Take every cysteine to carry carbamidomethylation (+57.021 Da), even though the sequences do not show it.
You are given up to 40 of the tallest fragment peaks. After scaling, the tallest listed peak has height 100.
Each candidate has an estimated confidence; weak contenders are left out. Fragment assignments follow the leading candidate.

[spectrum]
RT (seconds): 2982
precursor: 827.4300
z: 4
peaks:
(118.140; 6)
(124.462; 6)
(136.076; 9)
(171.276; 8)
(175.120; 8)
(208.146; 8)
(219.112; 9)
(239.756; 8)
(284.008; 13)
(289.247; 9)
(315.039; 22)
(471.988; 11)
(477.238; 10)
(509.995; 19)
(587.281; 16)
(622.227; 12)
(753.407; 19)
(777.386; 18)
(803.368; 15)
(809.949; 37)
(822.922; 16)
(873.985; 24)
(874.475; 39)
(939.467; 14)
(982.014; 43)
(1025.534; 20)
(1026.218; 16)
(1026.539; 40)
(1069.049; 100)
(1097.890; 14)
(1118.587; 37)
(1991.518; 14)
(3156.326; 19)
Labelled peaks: 175.120 [y1 +R]; 753.407 [y12++]; 809.949 [y13++ +L]; 873.985 [y14++ +Q]; 982.014 [y16++ +SE]; 1025.534 [y17++ +S]; 1069.049 [y18++ +S]; 1118.587 [y19++ +V]; 1026.218 [y26+++]; 477.238 [b8-H2O++]; 822.922 [prec-NH3++++]; 136.076 [Imm-Y]
Proposed peptide: QTEELNKQVVSSSEQLQSYQAEIIELRR with an M+1 precursor, probability 0.85
Mods: none
Elemental formula: C140H233N41O51
Explained intensity: 51%
Backbone bonds with an ion: 9 of 27
Order not fixed by the main ion series: Q1-T2, E3-V9, S13-E14, Q17-R27

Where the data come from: Species: Homo sapiens. How were the ions fragmented? By HCD.